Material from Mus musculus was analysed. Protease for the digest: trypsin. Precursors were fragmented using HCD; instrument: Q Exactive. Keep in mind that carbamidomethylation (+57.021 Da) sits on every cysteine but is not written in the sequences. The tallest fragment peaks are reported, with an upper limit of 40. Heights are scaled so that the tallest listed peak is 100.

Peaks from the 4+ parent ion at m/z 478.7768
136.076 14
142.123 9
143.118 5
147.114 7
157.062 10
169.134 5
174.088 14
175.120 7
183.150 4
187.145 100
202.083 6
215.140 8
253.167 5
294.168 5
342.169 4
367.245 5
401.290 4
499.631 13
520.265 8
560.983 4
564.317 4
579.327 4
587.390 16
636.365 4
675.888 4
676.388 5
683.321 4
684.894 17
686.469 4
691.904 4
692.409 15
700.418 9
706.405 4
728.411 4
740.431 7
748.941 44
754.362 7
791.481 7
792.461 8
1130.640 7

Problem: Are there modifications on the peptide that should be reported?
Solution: Negative.

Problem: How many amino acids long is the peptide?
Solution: 16 residues.

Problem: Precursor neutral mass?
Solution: 1911.078 Da, i.e. (m/z − 1.00728) × 4.

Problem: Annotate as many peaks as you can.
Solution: 147.11: y1 | 579.33: y4 | 692.41: y5 | 791.48: y6 | 1130.64: y9 | 700.42: y11++ | 748.94: y12++ | 499.63: y12+++ | 792.46: y13++ | 215.14: b2 | 691.90: y11-NH3++ | 740.43: y12-NH3++ | 187.15: a2 | 174.09: internal-NS-CO | 202.08: internal-NS | 367.25: internal-PLR | 706.41: internal-PLRPNQ

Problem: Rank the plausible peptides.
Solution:
1. TINSPLRPNQVIRFEK 0.99

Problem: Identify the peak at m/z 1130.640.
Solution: The peak at m/z 1130.640 belongs to y9, i.e. the last 9 residues (PNQVIRFEK), charge 1+.

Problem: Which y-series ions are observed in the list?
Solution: y1, y4, y5, y6, y9, y11, y12 and y13.

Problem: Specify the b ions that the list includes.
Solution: b2.

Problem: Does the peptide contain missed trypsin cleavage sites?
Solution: Total missed: 1 (after R13).